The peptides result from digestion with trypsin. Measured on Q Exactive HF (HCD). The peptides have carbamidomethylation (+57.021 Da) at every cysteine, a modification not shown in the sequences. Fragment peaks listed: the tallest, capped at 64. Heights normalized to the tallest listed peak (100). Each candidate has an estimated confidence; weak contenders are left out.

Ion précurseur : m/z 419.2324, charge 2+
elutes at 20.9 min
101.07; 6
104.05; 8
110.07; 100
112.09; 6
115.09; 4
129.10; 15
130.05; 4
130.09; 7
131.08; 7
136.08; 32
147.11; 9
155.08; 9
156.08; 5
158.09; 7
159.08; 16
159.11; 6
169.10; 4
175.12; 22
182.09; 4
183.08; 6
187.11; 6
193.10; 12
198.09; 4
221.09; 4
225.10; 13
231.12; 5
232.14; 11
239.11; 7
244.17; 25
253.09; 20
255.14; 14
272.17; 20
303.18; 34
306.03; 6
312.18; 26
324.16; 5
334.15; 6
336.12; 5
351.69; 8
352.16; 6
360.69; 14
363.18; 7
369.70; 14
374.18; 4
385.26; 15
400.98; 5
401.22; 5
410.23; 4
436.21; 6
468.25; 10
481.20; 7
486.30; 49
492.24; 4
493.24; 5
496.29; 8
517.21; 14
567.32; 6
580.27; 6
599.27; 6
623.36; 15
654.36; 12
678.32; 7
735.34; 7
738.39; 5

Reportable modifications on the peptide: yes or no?
None to report.

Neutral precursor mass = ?
836.450 Da, obtained as 2 × (m/z − 1.00728).

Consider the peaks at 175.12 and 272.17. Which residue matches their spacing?
The residue matching the gap of 97.05 is proline (P), residue mass 97.05.

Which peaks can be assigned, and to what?
* 175.12 = y(1)
* 272.17 = y(2)
* 385.26 = y(3)
* 486.30 = y(4)
* 623.36 = y(5)
* 312.18 = y(5)++
* 738.39 = y(6)
* 369.70 = y(6)++
* 352.16 = b(3)
* 158.09 = y(1)-NH3
* 255.14 = y(2)-NH3
* 303.18 = y(5)-H2O++
* 360.69 = y(6)-H2O++
* 334.15 = b(3)-H2O
* 187.11 = a(2)
* 324.16 = a(3)
* 410.23 = parent-H2O++
* 225.10 = int DH-CO
* 239.11 = int HT
* 253.09 = int DH
* 110.07 = immonium H
* 112.09 = immonium R-NH3

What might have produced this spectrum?
VDHTLPR
Chance of being right: 99%

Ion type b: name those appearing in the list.
b3.